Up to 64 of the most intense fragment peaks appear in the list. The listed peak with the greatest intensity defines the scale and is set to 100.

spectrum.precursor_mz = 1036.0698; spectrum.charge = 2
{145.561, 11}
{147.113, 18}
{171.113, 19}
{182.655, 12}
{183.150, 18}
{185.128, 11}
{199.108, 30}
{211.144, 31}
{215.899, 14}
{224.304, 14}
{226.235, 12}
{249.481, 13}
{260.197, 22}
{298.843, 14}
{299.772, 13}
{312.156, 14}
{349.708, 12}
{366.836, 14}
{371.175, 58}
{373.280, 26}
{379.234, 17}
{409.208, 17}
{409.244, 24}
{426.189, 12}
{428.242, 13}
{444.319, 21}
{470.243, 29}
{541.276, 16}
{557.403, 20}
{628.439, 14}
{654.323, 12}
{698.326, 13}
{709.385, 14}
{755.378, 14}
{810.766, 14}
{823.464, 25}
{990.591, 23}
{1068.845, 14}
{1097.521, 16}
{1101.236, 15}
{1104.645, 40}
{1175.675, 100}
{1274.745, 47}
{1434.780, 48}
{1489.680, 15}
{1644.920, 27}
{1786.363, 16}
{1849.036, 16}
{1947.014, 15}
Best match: (ac)-VSPTPLC(cam)VANTNFALALLK - 99%
Theoretical neutral mass: 2070.1183 Da
Precursor error: +3.2 ppm
Intensity explained: 63%
Cleavages seen: 12 of 18
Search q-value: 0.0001
Protein: Leukocyte elastase inhibitor (LOC115569725, A0A671Z2S9)
Location: 2-20
Neutral mass: 2070.125 Da
Residues whose order the peaks leave open: V1-T4, P5-L6, T11-F13
Peak annotations:
{145.561, 11} "none"
{147.113, 18} "y1"
{171.113, 19} "VA internal"
{182.655, 12} "none"
{183.150, 18} "PL-CO internal"
{185.128, 11} "AL internal"
{199.108, 30} "PT internal"
{211.144, 31} "PL internal"
{215.899, 14} "none"
{224.304, 14} "none"
{226.235, 12} "none"
{249.481, 13} "none"
{260.197, 22} "y2"
{298.843, 14} "none"
{299.772, 13} "none"
{312.156, 14} "none"
{349.708, 12} "none"
{366.836, 14} "none"
{371.175, 58} "PLC(cam) internal"
{373.280, 26} "y3"
{379.234, 17} "none"
{409.208, 17} "b4-H2O"
{409.244, 24} "PTPL internal"
{426.189, 12} "none"
{428.242, 13} "none"
{444.319, 21} "y4"
{470.243, 29} "PLC(cam)V internal"
{541.276, 16} "none"
{557.403, 20} "y5"
{628.439, 14} "y6"
{654.323, 12} "none"
{698.326, 13} "none"
{709.385, 14} "y13-NH3++"
{755.378, 14} "none"
{810.766, 14} "none"
{823.464, 25} "none"
{990.591, 23} "y9"
{1068.845, 14} "none"
{1097.521, 16} "none"
{1101.236, 15} "none"
{1104.645, 40} "y10"
{1175.675, 100} "y11"
{1274.745, 47} "y12"
{1434.780, 48} "y13"
{1489.680, 15} "none"
{1644.920, 27} "y15"
{1786.363, 16} "none"
{1849.036, 16} "none"
{1947.014, 15} "none"

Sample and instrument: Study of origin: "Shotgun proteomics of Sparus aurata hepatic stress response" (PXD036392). The material is from Sparus aurata. Sample details: material: liver; trial: net handling; time: 45 days. The proteins had been digested by trypsin. The data come from Q Exactive.